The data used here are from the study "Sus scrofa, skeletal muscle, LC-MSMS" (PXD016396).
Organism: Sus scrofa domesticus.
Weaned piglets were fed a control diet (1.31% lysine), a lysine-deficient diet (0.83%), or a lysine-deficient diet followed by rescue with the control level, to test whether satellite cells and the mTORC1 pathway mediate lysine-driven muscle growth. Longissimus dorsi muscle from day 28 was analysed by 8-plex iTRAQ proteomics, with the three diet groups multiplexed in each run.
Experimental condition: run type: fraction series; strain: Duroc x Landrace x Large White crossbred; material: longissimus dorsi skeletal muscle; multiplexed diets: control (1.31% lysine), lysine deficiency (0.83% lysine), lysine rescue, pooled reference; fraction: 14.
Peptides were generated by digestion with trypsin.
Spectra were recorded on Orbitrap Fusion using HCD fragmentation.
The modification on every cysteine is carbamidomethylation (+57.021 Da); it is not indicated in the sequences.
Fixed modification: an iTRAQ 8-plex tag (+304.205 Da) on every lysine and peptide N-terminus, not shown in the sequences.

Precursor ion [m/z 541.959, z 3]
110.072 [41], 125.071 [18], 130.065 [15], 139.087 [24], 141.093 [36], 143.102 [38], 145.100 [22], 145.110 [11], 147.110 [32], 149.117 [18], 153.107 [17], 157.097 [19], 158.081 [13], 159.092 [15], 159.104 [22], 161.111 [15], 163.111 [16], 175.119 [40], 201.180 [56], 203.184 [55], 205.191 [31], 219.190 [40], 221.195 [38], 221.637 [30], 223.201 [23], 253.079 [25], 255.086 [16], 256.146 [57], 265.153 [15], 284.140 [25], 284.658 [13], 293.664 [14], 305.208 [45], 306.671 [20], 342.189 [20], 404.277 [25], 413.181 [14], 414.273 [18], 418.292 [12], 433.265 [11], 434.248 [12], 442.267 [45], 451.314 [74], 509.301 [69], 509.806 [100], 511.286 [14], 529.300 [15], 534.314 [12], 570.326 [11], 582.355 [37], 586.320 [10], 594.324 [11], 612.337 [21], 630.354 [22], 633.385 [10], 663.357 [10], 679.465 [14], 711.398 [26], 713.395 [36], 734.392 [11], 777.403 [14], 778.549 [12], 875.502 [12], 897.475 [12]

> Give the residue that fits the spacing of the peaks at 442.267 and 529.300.
Gap of 87.033 observed, consistent with residue mass 87.032 for serine (S).

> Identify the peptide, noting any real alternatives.
  HSTPWEMK (99%)

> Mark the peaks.
mz,ion
451.314,y1+
256.146,b2-H2O++
442.267,b1+
305.208,cleaved tag
110.072,imm. H
582.355,y2+
221.637,b1++
711.398,y3+
630.354,b3+
612.337,b3-H2O+
306.671,b3-H2O++
414.273,a1+
159.092,imm. W
265.153,b2++
529.300,b2+
413.181,int. PWE
511.286,b2-H2O+
897.475,y4+

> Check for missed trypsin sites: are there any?
None.